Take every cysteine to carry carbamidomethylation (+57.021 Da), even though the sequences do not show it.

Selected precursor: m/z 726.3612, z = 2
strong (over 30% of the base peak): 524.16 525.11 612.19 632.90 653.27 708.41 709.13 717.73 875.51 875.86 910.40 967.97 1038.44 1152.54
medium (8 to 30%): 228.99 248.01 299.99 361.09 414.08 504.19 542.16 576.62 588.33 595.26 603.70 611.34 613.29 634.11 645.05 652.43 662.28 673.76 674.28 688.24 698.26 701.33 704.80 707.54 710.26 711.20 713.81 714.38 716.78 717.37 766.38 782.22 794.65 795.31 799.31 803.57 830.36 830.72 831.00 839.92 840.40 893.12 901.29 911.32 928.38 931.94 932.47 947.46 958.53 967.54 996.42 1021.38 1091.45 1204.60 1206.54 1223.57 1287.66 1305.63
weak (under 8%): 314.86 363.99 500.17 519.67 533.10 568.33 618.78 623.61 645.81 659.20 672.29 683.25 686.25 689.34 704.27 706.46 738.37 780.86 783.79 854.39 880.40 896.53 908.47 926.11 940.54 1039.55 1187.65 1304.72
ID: DLANQWAEYLTK, probability 0.99
PTMs: none
Molecular formula: C66H98N16O21
Calculated monoisotopic mass: 1450.7092 Da
Precursor error: -1.0 ppm
Measured neutral mass: 1450.708 Da
Fragment assignments: {"b2": 228.99, "y2": 248.01, "b3": 299.99, "y3": 361.09, "b4": 414.08, "y8++": 519.67, "y4 or b5-H2O": 524.16, "b5": 542.16, "y10++": 612.19, "y5": 653.27, "y6-H2O": 706.46, "b6-NH3": 711.20, "precursor-H2O++": 717.73, "b7-NH3": 782.22, "b7": 799.31, "y7": 910.40, "b8": 928.38, "y8": 1038.44, "y8 isotope": 1039.55, "b9": 1091.45, "y9": 1152.54, "b10": 1204.60, "y10-NH3": 1206.54, "y10": 1223.57, "b11": 1305.63}

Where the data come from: Sample: Rhizobium cf. leguminosarum. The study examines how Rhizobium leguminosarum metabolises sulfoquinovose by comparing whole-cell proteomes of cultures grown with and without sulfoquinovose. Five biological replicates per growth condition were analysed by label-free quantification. The sample: material: whole cell lysate; treatment: sulfoquinovose. For digestion, trypsin was used. The mass spectrometer used was LTQ Orbitrap Elite, with CID as the fragmentation method. MS2 resolution: low (0.5 m/z tolerance).